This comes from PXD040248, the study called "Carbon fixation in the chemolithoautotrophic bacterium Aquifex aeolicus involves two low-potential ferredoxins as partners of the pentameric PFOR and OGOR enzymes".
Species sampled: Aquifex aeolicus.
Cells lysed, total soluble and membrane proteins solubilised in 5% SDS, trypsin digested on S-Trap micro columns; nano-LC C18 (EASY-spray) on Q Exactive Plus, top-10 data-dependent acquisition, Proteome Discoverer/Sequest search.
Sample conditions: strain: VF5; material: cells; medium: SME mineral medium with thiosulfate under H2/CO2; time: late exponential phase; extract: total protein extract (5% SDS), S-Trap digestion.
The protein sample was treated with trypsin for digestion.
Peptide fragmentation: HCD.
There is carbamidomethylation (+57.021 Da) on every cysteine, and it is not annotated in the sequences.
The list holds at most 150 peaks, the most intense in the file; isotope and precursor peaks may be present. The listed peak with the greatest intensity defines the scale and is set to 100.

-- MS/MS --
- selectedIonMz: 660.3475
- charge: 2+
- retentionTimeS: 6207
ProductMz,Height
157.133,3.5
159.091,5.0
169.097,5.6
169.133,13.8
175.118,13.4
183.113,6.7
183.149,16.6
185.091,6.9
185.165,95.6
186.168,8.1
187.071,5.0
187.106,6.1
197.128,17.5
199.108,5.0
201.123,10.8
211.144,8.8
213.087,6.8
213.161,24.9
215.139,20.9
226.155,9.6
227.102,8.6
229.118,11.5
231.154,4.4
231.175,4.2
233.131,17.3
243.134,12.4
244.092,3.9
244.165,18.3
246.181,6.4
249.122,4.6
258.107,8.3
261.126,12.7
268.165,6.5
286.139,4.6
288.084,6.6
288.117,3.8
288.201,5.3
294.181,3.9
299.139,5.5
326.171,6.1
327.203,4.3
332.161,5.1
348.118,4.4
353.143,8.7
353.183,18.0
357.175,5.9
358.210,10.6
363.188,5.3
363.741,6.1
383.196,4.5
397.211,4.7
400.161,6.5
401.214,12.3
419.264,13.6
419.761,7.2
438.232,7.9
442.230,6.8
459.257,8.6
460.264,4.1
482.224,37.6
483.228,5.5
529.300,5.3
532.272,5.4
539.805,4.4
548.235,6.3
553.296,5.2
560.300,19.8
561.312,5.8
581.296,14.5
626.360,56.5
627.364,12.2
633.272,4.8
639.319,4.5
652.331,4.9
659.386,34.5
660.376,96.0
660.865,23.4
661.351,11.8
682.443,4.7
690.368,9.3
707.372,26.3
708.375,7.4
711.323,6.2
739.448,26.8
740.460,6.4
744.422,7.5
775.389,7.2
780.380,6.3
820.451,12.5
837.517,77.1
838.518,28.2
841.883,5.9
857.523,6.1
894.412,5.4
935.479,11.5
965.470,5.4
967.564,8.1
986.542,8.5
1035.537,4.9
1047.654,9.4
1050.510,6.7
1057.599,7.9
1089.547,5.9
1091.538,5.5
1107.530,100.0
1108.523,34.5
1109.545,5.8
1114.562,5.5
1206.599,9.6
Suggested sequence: LVGDDLFTTNPK
Posterior probability: 0.99
Modified residues: none | Elemental formula: C59H94N14O20 | Theoretical neutral mass: 1318.6769 Da | Mass error: +2.7 ppm | Share of listed intensity explained: 30% | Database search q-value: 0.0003 | Protein match: Enolase (eno, O66778) | Residues: 307-318 | Organism: Aquifex aeolicus | Specificity: one end was not made by the enzyme
Peak identities: 1107.530 [y10+], 185.165 [a2+], 482.224 [b5-H2O+], 707.372 [y6+], 213.161 [b2+], 560.300 [y5+], 244.165 [y2+], 820.451 [y7+], 935.479 [y8+], 358.210 [y3+], 1206.599 [y11+], 226.155 [y2-H2O+], 459.257 [y4+], 186.168 [a2+ isotope], 708.375 [y6+ isotope], 442.230 [y4-NH3+], 1050.510 [y9+], 288.084 [int(GDD)], 483.228 [b5-H2O+ isotope], 460.264 [y4+ isotope]